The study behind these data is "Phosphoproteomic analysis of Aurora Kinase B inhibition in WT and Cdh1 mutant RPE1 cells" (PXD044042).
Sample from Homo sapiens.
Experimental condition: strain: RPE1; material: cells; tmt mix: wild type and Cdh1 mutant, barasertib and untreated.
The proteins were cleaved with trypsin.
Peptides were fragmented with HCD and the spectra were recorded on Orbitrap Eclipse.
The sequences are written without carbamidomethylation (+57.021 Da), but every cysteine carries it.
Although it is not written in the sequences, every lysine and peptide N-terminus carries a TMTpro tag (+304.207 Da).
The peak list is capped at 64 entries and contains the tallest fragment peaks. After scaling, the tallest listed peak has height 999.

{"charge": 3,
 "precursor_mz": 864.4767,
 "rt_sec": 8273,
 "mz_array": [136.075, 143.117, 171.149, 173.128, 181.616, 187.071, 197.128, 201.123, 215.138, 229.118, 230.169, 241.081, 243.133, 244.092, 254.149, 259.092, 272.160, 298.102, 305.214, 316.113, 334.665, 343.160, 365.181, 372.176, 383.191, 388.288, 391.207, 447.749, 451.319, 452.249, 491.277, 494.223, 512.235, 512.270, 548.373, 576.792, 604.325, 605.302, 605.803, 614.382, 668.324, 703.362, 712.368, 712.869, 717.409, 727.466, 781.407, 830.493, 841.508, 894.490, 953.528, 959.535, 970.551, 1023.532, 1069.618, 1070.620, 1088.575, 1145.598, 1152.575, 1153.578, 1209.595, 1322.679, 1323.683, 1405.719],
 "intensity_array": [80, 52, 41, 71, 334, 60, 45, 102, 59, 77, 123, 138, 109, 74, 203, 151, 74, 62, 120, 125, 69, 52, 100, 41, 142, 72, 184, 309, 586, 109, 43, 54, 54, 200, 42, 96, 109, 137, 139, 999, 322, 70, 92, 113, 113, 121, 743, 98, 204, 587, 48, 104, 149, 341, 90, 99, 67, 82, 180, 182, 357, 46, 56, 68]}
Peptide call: M[Oxidation]TDLLEEGITVVENIYK
Match confidence: 0.99
Other possibilities: none close
Calculated mass: 2590.4061 Da; Precursor mass error: +0.8 ppm; Backbone bonds with an ion: 14 of 16; Taxon: Homo sapiens; Order not shown by the fragments: T2-D3, T10-V11
Matched peaks: 451.319 -> y1, 614.382 -> y2, 727.466 -> y3, 841.508 -> y4, 970.551 -> y5, 1069.618 -> y6, 452.249 -> b1, 668.324 -> b3, 781.407 -> b4, 894.490 -> b5, 1023.532 -> b6, 1152.575 -> b7, 1209.595 -> b8, 1322.679 -> b9, 953.528 -> y5-NH3, 604.325 -> b3-CH4SO, 717.409 -> b4-CH4SO, 830.493 -> b5-CH4SO, 959.535 -> b6-CH4SO, 1088.575 -> b7-CH4SO, 1145.598 -> b8-CH4SO, 1405.719 -> b10-H2O, 173.128 -> int TV-CO, 187.071 -> int EG, 197.128 -> int IT-H2O, 201.123 -> int TV, 215.138 -> int IT, 229.118 -> int DL, 241.081 -> int EE-H2O, 243.133 -> int LE, 244.092 -> int EN, 254.149 -> int GIT-H2O, 259.092 -> int EE, 272.160 -> int GIT, 298.102 -> int EEG-H2O, 316.113 -> int EEG, 343.160 -> int VEN, 372.176 -> int LEE, 136.075 -> Imm-Y, 305.214 -> whole tag, 1070.620 -> y6 isotope, 1153.578 -> b7 isotope, 1323.683 -> b9 isotope